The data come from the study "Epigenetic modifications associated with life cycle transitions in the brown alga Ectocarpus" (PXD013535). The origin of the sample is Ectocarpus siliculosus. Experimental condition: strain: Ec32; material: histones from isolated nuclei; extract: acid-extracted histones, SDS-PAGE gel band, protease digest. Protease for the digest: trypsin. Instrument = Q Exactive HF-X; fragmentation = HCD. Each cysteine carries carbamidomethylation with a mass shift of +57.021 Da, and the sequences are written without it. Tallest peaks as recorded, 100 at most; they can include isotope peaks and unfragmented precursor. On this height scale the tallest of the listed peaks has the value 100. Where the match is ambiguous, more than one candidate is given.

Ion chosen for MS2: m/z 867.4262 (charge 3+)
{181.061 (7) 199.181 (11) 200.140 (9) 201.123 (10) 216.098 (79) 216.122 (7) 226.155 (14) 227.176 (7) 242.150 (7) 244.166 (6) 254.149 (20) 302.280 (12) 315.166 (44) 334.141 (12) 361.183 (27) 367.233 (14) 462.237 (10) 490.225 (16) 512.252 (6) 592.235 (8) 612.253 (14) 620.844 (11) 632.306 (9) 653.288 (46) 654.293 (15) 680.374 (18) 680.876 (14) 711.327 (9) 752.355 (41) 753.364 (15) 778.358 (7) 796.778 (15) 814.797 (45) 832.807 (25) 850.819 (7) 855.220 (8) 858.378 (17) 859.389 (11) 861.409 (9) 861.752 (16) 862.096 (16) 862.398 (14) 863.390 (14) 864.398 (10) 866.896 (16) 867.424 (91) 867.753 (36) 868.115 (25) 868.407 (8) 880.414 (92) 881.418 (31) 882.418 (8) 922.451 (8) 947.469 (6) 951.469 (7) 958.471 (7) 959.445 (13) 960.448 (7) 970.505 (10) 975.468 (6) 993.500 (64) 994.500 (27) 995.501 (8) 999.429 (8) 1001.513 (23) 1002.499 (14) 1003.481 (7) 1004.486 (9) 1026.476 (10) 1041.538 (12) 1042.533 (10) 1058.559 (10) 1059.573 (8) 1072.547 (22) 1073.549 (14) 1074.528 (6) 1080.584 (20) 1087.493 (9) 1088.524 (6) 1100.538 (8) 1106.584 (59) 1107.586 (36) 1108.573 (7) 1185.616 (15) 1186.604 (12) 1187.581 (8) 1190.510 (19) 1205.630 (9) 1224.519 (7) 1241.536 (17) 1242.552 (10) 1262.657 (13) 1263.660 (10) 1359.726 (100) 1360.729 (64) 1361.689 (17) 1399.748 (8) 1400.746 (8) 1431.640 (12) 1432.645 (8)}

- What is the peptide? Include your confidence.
  SQVFSTYADNQPGVLIQVYEGER 99%

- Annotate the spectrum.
  199.181 [int LI-CO], 216.098 [b2], 227.176 [int LI], 242.150 [int IQ], 254.149 [int PGV], 315.166 [b3], 361.183 [y3], 367.233 [int PGVL], 462.237 [b4], 490.225 [y4], 632.306 [b6-H2O], 653.288 [y5], 654.293 [y5 M+1], 680.374 [y12++], 680.876 [y12++ M+1], 752.355 [y6], 753.364 [y6 M+1], 861.409 [precursor-H2O+++], 862.398 [y7-H2O], 863.390 [y7-NH3], 864.398 [y7-NH3 M+1], 867.424 [precursor+++], 867.753 [precursor+++ M+1], 880.414 [y7], 881.418 [y7 M+1], 882.418 [y7 M+2], 993.500 [y8], 994.500 [y8 M+1], 995.501 [y8 M+2], 999.429 [b9], 1106.584 [y9], 1107.586 [y9 M+1], 1205.630 [y10], 1224.519 [b11-NH3], 1241.536 [b11], 1262.657 [y11], 1263.660 [y11 M+1], 1359.726 [y12], 1360.729 [y12 M+1]

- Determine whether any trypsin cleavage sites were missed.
  No missed cleavages.